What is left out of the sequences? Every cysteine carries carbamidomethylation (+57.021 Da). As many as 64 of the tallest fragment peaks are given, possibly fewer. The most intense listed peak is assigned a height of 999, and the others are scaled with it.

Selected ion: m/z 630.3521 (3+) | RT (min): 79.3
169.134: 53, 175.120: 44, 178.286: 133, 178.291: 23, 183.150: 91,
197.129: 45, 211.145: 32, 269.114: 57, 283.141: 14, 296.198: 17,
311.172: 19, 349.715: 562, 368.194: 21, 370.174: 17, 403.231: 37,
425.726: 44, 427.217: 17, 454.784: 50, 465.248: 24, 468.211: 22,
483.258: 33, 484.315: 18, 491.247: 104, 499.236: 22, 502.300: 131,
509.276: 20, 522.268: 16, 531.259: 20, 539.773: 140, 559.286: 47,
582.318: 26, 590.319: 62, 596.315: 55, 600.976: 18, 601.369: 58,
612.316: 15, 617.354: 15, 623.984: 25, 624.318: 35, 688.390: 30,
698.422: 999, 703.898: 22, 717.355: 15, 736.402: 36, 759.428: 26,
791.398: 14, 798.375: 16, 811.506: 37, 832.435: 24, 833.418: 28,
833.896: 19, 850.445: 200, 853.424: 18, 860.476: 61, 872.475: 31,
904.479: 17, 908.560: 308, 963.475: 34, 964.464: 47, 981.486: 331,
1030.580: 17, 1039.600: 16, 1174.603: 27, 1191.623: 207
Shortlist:
- AGPGSLGPVNMPIPVVIDR: 99%
Molecular formula: C84H141N23O24S; Calculated mass: 1888.0241 Da; Intensity explained: 76%; Source protein: Proline--tRNA ligase (proS, Q8X8W2); Position in protein: 333-351; Organism: Escherichia coli; Observed mass: 1888.034 Da; Residues whose order the peaks leave open: A1-G4, G7-V9, I17-D18
Peak annotations:
y6+: 698.42
y6++: 349.72
b11+: 981.49
y8+: 908.56
b13+: 1191.62
b10+: 850.45
y4+: 502.30
int. PI-CO: 183.15
y5+: 601.37
int. PV-CO: 169.13
y8++: 454.78
b11-NH3+: 964.46
int. PV: 197.13
y1+: 175.12
y7+: 811.51
y3+: 403.23
b9+: 736.40
b11-H2O+: 963.48
b6+: 483.26
int. PI: 211.15
y17-NH3++: 872.48
b10-NH3+: 833.42
b13-NH3+: 1174.60
b10-H2O+: 832.44
b6-H2O+: 465.25
y13++: 703.90
int. GPVN: 368.19
int. PGSLGP: 509.28
int. PVN: 311.17
int. PVV: 296.20
b5+: 370.17
b7-H2O+: 522.27
y9+: 1039.60
b4+: 283.14

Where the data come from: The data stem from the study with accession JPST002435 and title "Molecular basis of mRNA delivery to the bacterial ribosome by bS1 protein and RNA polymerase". The sample material stems from Escherichia coli. Sample details: fraction: peptide SEC fraction 8. The protease here was trypsin. The instrument was Orbitrap Fusion Lumos, and the fragmentation method was HCD.